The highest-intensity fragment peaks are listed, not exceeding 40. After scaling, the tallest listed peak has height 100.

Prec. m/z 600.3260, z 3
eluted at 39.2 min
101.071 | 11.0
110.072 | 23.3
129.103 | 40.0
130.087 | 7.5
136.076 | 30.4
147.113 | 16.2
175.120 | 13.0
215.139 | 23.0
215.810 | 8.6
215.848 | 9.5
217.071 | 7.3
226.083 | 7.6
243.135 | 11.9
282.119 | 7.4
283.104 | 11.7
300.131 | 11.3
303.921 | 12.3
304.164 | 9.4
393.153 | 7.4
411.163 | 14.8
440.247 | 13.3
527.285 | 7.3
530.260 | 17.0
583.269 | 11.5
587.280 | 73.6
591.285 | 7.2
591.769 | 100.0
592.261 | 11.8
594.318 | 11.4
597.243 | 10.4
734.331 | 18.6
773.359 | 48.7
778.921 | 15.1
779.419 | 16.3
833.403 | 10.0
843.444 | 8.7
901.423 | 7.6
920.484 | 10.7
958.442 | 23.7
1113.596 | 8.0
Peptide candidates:
* LEDTVKPHPHFLTHK - 90%
Modifications: none | Elemental formula: C83H127N23O22 | Calculated mass: 1797.9526 Da | Backbone bonds with an ion: 5 of 14 | Residues whose order the peaks leave open: D3-K6, P7-H8, P9-H14
Fragment assignments:
imm H	110.07
y1-H2O+	129.10
y1-NH3+	130.09
y1+	147.11
a2+	215.14
b2+	243.14
y7++	440.25
prec-H2O+++	594.32
y13++	778.92
y13++ isotope	779.42
y14++	843.44
b8+	920.48
y9+	1113.60
Probably mixed in: QNGQWGPEER, charge 2, m/z 600.78; its peaks: y1+ 175.12, b3+ 300.13, y2+ 304.16, y4+ 530.26, y5+ 587.28, y6+ 773.36, y7+ 901.42, y8+ 958.44

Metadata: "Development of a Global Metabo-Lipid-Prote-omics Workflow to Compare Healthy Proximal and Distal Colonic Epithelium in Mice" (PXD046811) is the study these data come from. The sample was sourced from Mus musculus. Conditions of this sample: genotype: wild type; health: healthy. Protease used: trypsin. Spectra from Q Exactive HF-X, fragmentation method HCD.